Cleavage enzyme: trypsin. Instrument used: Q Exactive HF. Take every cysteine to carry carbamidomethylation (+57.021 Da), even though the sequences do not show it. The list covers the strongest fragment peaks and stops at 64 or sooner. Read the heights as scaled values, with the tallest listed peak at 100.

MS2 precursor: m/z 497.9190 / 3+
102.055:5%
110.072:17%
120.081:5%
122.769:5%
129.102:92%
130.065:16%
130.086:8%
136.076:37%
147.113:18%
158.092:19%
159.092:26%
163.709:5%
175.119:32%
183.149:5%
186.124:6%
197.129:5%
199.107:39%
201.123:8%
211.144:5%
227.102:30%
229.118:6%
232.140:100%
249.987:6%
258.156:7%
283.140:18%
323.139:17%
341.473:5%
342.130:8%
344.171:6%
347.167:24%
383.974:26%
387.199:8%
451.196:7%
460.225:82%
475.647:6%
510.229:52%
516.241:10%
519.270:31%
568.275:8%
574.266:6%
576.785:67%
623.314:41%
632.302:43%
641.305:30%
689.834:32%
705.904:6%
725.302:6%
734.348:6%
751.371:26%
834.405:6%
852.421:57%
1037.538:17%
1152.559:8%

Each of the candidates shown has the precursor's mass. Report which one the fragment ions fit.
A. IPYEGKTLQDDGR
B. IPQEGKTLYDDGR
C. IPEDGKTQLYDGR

Candidate C, IPEDGKTQLYDGR.

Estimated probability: 0.99
Assigned peaks: immonium E 102.055; immonium Y 136.076; y1-NH3 158.092; y1 175.119; a2 183.149; internal GK 186.124; internal PE-CO 199.107; b2 211.144; internal PE 227.102; y2 232.140; internal PED 342.130; y3 347.167; y12^3+ 460.225; y4 510.229; y9^2+ 519.270; y10-NH3^2+ 568.275; y10^2+ 576.785; y5 623.314; y11-H2O^2+ 632.302; y11^2+ 641.305; y12^2+ 689.834; y6-NH3 734.348; y6 751.371; y7-H2O 834.405; y7 852.421; y9 1037.538; y10 1152.559